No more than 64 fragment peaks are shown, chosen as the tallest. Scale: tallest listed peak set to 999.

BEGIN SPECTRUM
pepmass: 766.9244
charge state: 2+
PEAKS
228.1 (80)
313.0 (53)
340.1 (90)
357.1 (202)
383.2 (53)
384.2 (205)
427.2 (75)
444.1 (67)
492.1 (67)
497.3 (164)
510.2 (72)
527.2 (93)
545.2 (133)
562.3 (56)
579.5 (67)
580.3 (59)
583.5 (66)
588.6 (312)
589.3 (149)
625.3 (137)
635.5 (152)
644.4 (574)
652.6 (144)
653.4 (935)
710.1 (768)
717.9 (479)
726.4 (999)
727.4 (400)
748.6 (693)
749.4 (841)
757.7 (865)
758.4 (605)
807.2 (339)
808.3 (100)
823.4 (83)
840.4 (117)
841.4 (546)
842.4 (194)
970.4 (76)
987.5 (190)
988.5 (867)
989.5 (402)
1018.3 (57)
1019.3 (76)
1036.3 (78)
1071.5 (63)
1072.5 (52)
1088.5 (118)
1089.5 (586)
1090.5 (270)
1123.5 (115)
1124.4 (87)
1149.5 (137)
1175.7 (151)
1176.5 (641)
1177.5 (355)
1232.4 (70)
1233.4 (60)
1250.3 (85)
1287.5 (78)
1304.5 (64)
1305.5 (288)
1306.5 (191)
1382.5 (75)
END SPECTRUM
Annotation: 726.4 is y6; 653.4 is y11(2+); 988.5 is y8; 757.7 is parent-H2O(2+); 710.1 is y12(2+); 1176.5 is y10; 1089.5 is y9; 841.4 is y7; 989.5 is y8 M+1; 727.4 is y6 M+1; 1177.5 is y10 M+1; 807.2 is b7; 588.6 is y10(2+); 1305.5 is y11; 1090.5 is y9 M+1; 384.2 is y3; 357.1 is b3; 842.4 is y7 M+1; 1306.5 is y11 M+1; 497.3 is y4; 1149.5 is b10; 625.3 is y5; 545.2 is b5 or y9(2+); 808.3 is b7 M+1; 527.2 is b5-H2O; 340.1 is b3-NH3; 1250.3 is b11; 823.4 is y7-H2O; 228.1 is b2; 1036.3 is b9; 1287.5 is y11-H2O; 970.4 is y8-H2O; 1019.3 is b9-NH3; 1382.5 is b12; 427.2 is b4-NH3; 1232.4 is b11-H2O; 444.1 is b4; 1071.5 is y9-H2O; 1018.3 is b9-H2O
First choice: LNESTFDTQITK(+4.03)K(+4.03) (99%)
PTMs: a SILAC label on K12 and a SILAC label on K13 | Precursor error: +0.6 ppm | Backbone bonds with an ion: 12 of 12 | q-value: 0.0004 | Source protein: DNA-dependent protein kinase catalytic subunit (PRKDC, P78527)

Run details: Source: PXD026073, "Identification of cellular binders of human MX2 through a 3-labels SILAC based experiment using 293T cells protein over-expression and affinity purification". Organism of origin: Homo sapiens. The study searches for cellular proteins that bind the interferon-induced antiviral protein MX2 in human 293T cells. Tagged MX2, MX1, the MX2 R11-13A mutant, GFP or GFP fused to the MX2 amino-terminal domain, or empty vector were over-expressed in cells labelled by 3-plex SILAC, affinity purified, pooled and compared by binding protein ratios. Experimental condition: strain: 293T; material: cell lysate; extract: streptavidin affinity purification. The digesting enzyme was trypsin. Which instrument? LTQ Orbitrap Velos. Fragments were measured at unit resolution, so match them within 0.5 m/z.